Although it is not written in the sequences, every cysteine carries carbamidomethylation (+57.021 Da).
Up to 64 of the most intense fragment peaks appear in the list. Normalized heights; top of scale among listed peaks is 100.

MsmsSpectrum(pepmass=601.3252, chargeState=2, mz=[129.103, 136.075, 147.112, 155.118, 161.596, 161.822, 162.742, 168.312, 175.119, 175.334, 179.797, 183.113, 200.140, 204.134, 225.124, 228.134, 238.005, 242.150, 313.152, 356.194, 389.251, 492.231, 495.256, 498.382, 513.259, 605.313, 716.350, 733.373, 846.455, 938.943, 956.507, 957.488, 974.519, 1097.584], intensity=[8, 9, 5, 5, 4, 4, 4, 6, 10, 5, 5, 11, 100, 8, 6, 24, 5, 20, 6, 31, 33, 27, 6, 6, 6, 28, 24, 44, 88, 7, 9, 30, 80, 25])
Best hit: NLQLQLSEEK
How sure: 0.99
Mods: none
Calculated monoisotopic mass: 1200.6350 Da
Precursor error: +0.7 ppm
Bond coverage: 6 of 9
Observed mass: 1200.636 Da
Stretches of unproven order: N1-L2, S7-E9
Explained peaks:
ion	m/z
y1-H2O	129.103
y1	147.112
a2	200.140
b2	228.134
internal LQ	242.150
b3	356.194
y4	492.231
y5	605.313
y6-NH3	716.350
y6	733.373
y7	846.455
y8-H2O	956.507
y8-NH3	957.488
y8	974.519

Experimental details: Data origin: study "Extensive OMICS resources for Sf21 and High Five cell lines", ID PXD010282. The study covers Spodoptera frugiperda and Trichoplusia ni. Recorded for this sample: strain: High Five; material: cells; extract: tryptic peptides, high pH reversed-phase prefractionated; method: MaxQuant Andromeda peak list, HCD FTMS. enzyme=trypsin. Fragment peaks have been charge-reduced to 1+ wherever their charge could be determined.